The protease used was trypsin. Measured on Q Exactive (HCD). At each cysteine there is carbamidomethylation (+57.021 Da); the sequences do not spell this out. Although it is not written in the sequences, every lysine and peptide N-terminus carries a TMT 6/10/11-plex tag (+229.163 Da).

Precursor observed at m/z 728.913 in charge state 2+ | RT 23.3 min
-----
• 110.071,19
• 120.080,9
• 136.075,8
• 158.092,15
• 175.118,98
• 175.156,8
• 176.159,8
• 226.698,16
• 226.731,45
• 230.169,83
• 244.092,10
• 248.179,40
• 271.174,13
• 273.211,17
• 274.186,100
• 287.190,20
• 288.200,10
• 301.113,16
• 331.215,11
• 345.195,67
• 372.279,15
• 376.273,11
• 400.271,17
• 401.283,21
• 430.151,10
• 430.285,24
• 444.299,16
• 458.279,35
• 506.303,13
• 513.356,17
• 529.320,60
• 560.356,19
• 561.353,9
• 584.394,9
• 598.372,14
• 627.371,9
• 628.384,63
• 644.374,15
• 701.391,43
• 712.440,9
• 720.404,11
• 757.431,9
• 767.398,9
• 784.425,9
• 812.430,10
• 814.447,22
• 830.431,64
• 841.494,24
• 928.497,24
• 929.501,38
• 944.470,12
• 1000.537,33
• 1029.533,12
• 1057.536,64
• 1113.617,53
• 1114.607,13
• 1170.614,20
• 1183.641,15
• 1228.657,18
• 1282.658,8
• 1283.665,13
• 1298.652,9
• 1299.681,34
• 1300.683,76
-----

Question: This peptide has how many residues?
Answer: It has 12 residues.

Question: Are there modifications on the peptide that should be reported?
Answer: No.

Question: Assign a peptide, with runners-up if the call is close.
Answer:
- GIIAQEVAGDVR, 0.99

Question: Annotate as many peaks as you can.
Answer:
ion	m/z
y2	274.19
y1	175.12
tag ion	230.17
y10	1057.54
b6	841.49
b1	287.19
y11	1170.61
b2	400.27
b3	513.36
y1-NH3	158.09
b10	1183.64
a2	372.28
y9	944.47
p-NH3++	720.40
AGD internal	244.09
b5	712.44
b4	584.39

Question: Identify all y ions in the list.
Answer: y1, y2, y9, y10 and y11.

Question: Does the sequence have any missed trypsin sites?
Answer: None present.